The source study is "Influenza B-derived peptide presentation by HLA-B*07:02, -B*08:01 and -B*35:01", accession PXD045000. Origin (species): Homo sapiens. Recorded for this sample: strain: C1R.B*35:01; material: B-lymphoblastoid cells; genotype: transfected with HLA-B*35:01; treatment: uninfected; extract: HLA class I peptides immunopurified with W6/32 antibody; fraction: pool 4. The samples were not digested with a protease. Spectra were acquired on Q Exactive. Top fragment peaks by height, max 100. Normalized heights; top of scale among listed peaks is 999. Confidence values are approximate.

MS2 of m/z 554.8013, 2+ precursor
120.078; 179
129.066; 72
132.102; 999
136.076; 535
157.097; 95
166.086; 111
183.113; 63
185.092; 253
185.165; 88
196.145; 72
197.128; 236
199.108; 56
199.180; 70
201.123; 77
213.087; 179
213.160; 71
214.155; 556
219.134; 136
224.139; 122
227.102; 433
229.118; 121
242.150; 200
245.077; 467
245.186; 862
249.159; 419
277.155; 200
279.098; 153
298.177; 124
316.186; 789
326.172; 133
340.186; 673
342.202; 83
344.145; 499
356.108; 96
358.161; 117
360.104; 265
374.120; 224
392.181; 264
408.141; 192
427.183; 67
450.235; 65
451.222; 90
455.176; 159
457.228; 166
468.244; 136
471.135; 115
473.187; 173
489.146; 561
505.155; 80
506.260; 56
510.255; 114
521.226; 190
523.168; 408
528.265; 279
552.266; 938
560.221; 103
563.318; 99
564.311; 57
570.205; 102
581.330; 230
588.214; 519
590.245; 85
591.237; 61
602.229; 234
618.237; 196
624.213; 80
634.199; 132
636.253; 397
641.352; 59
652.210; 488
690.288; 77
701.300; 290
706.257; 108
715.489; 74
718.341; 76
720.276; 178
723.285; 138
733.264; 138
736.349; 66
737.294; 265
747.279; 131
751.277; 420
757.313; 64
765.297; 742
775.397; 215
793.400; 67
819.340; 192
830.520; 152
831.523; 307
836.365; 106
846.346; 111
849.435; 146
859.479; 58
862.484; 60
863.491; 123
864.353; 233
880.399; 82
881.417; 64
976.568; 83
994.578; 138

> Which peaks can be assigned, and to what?
  132.102 y1
  201.123 y2-18
  214.155 a2
  219.134 y2
  224.139 b2-18
  242.150 b2
  298.177 y3-18
  316.186 y3
  326.172 internal-LPD
  340.186 internal-IPE
  450.235 b4-18
  451.222 b4-17
  468.244 b4
  510.255 y5-18
  528.265 y5
  552.266 internal-PELPD
  563.318 b5-18
  581.330 b5
  641.352 y6
  775.397 b7-18
  793.400 b7
  849.435 y8-18

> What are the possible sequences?
QIPELPDPSL 0.99

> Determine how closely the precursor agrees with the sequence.
The m/z should be 554.7979 in theory, so the error is +6.2 ppm.

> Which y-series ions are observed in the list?
y1, y2, y3, y5 and y6.

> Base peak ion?
The ion at m/z 132.102 is y1, corresponding to the last residue (L), charge 1+.

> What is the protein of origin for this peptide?
DNA polymerase alpha catalytic subunit (POLA1, P09884), residues 897 to 906.